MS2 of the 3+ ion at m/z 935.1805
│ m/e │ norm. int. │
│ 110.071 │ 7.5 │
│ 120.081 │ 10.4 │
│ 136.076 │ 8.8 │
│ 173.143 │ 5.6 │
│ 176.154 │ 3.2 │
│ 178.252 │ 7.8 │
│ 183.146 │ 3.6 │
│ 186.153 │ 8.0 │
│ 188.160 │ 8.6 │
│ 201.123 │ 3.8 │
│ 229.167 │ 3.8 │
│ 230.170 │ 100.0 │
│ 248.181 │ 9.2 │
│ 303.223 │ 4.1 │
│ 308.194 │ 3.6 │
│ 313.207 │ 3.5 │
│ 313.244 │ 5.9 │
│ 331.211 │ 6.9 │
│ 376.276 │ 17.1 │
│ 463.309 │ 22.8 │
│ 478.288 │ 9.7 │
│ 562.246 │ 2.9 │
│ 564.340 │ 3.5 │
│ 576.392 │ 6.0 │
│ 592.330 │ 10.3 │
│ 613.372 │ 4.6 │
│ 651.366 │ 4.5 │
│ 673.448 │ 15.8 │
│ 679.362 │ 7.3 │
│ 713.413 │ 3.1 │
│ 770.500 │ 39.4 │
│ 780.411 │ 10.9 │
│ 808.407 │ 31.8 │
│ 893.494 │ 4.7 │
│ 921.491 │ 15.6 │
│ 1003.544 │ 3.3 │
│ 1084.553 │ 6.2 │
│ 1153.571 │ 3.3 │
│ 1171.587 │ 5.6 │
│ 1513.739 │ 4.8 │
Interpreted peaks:
m/z 376.28: y1 +K[TMT6plex]
m/z 463.31: y2 +S
m/z 576.39: y3 +I
m/z 673.45: y4 +P
m/z 770.50: y5 +P
m/z 478.29: b2 +[TMT6plex]-TF
m/z 592.33: b3 +N
m/z 679.36: b4 +S
m/z 808.41: b5 +E
m/z 921.49: b6 +L
m/z 1084.55: b7 +Y
m/z 1171.59: b8 +S
m/z 1513.74: b11 +LND
m/z 1153.57: b8-18
m/z 303.22: a1
m/z 564.34: a3
m/z 651.37: a4
m/z 780.41: a5
m/z 893.49: a6
m/z 201.12: int(SL)
m/z 120.08: immonium F
m/z 136.08: immonium Y
m/z 230.17: cleaved tag
Candidate: [TMT6plex]-TFNSELYSLNDYK[TMT6plex]PPISK[TMT6plex] [highly likely]
Modifications: a TMT 6/10/11-plex tag on the N-terminus, a TMT 6/10/11-plex tag on K13 and a TMT 6/10/11-plex tag on K18; Formula: C121[13C]12H206N25[15N]3O37; Calculated mass: 2802.5412 Da; Intensity explained: 79%; Cleavages seen: 13 of 17; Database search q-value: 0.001; Protein's organism: Homo sapiens; Observed mass: 2802.520 Da

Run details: Sample origin: Homo sapiens. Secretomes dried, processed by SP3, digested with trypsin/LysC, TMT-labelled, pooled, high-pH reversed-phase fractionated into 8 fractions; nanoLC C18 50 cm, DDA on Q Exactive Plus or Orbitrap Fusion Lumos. Sample details: material: secretome (cell culture supernatant). Protein digestion was performed with trypsin.